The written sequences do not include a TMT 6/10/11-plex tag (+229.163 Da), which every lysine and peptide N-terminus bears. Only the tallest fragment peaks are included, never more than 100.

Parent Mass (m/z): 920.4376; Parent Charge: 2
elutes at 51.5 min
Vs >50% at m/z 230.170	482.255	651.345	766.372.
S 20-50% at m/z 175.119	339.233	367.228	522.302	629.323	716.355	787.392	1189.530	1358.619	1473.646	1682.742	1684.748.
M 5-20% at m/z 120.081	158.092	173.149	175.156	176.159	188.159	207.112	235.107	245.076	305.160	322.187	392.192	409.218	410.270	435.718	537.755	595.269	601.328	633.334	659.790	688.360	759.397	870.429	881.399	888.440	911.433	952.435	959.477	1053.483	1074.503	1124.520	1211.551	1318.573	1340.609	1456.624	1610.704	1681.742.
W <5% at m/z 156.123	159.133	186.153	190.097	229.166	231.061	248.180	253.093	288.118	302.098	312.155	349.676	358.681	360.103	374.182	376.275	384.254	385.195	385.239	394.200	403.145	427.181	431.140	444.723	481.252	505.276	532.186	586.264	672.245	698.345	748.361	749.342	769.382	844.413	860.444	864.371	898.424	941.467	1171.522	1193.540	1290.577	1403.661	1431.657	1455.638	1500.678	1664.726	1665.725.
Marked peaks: 120.08 = imm. F; 158.09 = y1-NH3; 175.12 = y1; 207.11 = FS-CO internal; 230.17 = cleaved tag; 231.06 = DD internal; 235.11 = FS internal; 245.08 = DE internal; 288.12 = TAD internal; 302.10 = ADD internal; 305.16 = y2-NH3; 322.19 = y2; 339.23 = a1; 360.10 = DDE internal; 367.23 = b1; 392.19 = y3-NH3; 403.15 = TADD internal; 409.22 = y3; 431.14 = ADDE internal; 482.26 = b2; 505.28 = y4-NH3; 522.30 = y4; 537.76 = b8^2+; 586.26 = b9-H2O^2+; 595.27 = b9^2+; 601.33 = a3; 629.32 = b3; 633.33 = y5-H2O; 651.35 = y5; 659.79 = b10^2+; 688.36 = a4; 698.35 = b4-H2O; 716.36 = b4; 748.36 = y6-H2O; 749.34 = y6-NH3; 759.40 = a5; 766.37 = y6; 769.38 = b5-H2O; 787.39 = b5; 860.44 = a6; 864.37 = y7-NH3; 870.43 = b6-H2O; 881.40 = y7; 888.44 = b6; 911.43 = precursor-H2O^2+; 941.47 = b7-H2O; 952.44 = y8; 959.48 = b7; 1053.48 = y9; 1074.50 = b8; 1124.52 = y10; 1171.52 = b9-H2O; 1189.53 = b9; 1193.54 = y11-H2O; 1211.55 = y11; 1290.58 = a10; 1318.57 = b10; 1340.61 = y12-H2O; 1358.62 = y12; 1403.66 = a11; 1431.66 = b11; 1455.64 = y13-H2O; 1456.62 = y13-NH3; 1473.65 = y13; 1500.68 = b12-H2O
Shortlist:
- HDFSATADDELSFR (99%)
Elemental formula: C77[13C]4H119N20[15N]O28
Monoisotopic mass: 1838.8638 Da
Matched intensity: 84%
Bond coverage: 13 of 13
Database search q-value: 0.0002
Species: Drosophila melanogaster

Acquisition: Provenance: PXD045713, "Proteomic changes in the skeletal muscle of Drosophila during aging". Species: Drosophila melanogaster. The peptides come from proteins digested with trypsin. MS2 spectra: HCD, acquired on Orbitrap Fusion.